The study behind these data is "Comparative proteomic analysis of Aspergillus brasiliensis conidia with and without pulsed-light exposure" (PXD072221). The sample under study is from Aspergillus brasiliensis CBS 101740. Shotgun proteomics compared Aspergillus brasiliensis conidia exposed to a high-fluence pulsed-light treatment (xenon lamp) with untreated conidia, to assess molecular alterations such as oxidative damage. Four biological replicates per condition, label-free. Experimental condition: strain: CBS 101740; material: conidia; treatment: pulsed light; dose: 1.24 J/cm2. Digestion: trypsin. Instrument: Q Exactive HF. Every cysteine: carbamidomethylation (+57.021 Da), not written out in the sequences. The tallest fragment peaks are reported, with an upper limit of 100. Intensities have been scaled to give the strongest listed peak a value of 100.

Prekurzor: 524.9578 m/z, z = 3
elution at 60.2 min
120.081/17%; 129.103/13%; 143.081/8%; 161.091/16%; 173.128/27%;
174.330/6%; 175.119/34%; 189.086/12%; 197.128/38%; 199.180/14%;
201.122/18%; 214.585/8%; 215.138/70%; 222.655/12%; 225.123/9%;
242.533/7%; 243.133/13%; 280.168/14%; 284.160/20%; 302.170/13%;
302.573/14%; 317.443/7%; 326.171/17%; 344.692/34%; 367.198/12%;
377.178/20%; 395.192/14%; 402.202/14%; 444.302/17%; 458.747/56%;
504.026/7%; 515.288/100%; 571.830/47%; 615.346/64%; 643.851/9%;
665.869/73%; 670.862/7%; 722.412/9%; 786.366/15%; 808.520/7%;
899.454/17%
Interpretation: ELTSLILDEDRLR, very strong, 99%
Modified residues: none; Chemical formula: C67H117N19O24; Matched intensity: 78%; Bonds covered: 11 of 12; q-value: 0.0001; Taxon: Aspergillus brasiliensis
Peak annotations:
mz,ion
161.091,TS-28 internal
173.128,SL-28 internal
175.119,y1
189.086,TS internal
201.122,SL internal
215.138,a2
222.655,y3(2+)
225.123,b2-18
243.133,b2
280.168,y4(2+)
284.160,LTS-18 internal
302.170,LTS internal
326.171,b3-18
344.692,y5(2+)
402.202,y6(2+)
444.302,y3
458.747,y7(2+)
515.288,y8(2+)
571.830,y9(2+)
615.346,y10(2+)
665.869,y11(2+)
722.412,y12(2+)
786.366,y6-17
899.454,y7-17